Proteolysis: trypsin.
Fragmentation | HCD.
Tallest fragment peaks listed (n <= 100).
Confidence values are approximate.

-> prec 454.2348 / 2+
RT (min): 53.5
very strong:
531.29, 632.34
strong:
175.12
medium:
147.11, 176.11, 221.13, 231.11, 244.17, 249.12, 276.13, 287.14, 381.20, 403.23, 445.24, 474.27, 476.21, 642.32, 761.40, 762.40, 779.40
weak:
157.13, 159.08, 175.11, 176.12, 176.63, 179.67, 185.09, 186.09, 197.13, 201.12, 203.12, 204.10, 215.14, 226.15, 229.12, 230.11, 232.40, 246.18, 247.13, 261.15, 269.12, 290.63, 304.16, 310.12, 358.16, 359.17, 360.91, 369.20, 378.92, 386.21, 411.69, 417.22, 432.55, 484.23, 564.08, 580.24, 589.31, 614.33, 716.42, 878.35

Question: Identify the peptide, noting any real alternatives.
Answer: GAFTGAVER 0.99

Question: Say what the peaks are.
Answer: 531.29 y5 | 632.34 y6 | 175.12 y1 | 779.40 y7 | 221.13 int. FT-28 | 403.23 y3 | 474.27 y4 | 249.12 int. FT | 276.13 b3 | 231.11 int. FT-18 | 381.20 y7-18(2+) | 287.14 y2-17 | 761.40 y7-18 | 614.33 y6-18 | 304.16 y2 | 230.11 int. TGA | 229.12 int. VE | 386.21 y3-17 | 159.08 int. TG | 201.12 int. VE-28 | 359.17 b4-18

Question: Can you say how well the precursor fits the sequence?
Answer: Error in ppm: -1.0 (calculated m/z 454.2352).

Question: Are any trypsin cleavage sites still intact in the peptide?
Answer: No missed cleavages.

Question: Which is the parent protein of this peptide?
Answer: Two-component system response regulator (B9G79_11315, A0A1Z3N9F3, Bdellovibrio bacteriovorus), residues 223 to 231; number of other genes with the same peptide: 3.

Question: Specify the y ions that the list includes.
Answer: y1, y2, y3, y4, y5, y6 and y7.